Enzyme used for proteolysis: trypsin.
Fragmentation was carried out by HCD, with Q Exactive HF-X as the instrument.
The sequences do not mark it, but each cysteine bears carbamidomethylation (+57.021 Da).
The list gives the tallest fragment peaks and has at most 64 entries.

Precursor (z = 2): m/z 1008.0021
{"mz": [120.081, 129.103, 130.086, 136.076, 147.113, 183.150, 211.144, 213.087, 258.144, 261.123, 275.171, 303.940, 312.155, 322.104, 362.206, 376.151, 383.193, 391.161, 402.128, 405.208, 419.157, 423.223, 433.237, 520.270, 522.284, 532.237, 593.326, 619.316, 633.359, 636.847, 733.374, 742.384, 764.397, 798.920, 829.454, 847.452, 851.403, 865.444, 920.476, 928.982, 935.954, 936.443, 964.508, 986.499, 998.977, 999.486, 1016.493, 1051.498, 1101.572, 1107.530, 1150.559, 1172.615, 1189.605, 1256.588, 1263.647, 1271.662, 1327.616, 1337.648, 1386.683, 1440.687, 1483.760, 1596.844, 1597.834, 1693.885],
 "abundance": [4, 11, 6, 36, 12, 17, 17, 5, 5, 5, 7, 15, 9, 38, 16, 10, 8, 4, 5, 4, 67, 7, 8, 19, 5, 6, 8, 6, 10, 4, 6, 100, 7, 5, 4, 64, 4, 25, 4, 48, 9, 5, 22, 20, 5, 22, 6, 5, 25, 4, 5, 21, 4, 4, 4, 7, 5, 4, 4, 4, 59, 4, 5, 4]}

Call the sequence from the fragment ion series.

A neutral mass of 2013.990 Da follows from the precursor at m/z 1008.0021 with charge 2+.

y series, C-terminal residue first, counted from water plus a proton (19.018):
y1 147.113: +128.095 = K
y2 275.171: +128.058 = Q
y3 362.206: +87.035 = S
y4 433.237: +71.031 = A
y5 520.270: +87.033 = S
y6 633.359: +113.089 = L/I
y7 764.397: +131.038 = M
y8 865.444: +101.047 = T
y9 964.508: +99.064 = V
y10 1101.572: +137.064 = H
y11 1172.615: +71.043 = A
y ion 1483.760: +311.145 = an unassigned stretch
y ion 1596.844: +113.084 = L/I
y ion 1693.885: +97.041 = P
From the last y ion to the intact peptide (MH+): 321.11 = an unassigned stretch

Take a proton (1.007) as the start and read the b series from the N-terminus:
b ion 322.104: +321.097 = an unassigned stretch
b ion 419.157: +97.053 = P
b ion 532.237: +113.080 = L/I
b ion 1051.498: +519.261 = an unassigned stretch
b ion 1150.559: +99.061 = V

Sequence with mass gaps: [321.097 Da]PL[311.145 Da]AHVTMLSASQK. Mass does not tell L from I, so L stands for either.

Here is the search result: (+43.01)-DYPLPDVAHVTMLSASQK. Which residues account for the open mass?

(+43.01)-DY accounts for the 321.097 gap (calc. 321.096).
PDV accounts for the 311.145 gap (calc. 311.148).
Total: 2013.983 Da calculated, 2013.990 Da from the precursor.

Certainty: fairly high, 90%
Peak assignments: y14^2 (742.384); b3 (419.157); y16^2 (847.452); y14 (1483.760); y17^2 (928.982); b2 (322.104); imm. Y (136.076); y8 (865.444); y10 (1101.572); precursor-NH3^2 (999.486); y9 (964.508); y11 (1172.615); y5 (520.270); internal-PL (211.144); internal-PL-CO (183.150); y3 (362.206); y1 (147.113); y1-H2O (129.103); y6 (633.359); internal-PDV (312.155); internal-PDVA (383.193); internal-PLPDVA (593.326); y4 (433.237); y2 (275.171); y7 (764.397); internal-PLPD (423.223); y12 (1271.662); b4 (532.237); y14-H2O^2 (733.374); internal-PDVAHV (619.316); y1-NH3 (130.086); precursor-H2O^2 (998.977); b9 (1051.498); y15 M+1 (1597.834); b10 (1150.559); y15^2 (798.920); internal-YP (261.123); y2-NH3 (258.144); internal-PD (213.087); a3 (391.161); y17-NH3^2 (920.476); y16 (1693.885); y15 (1596.844); y13 (1386.683)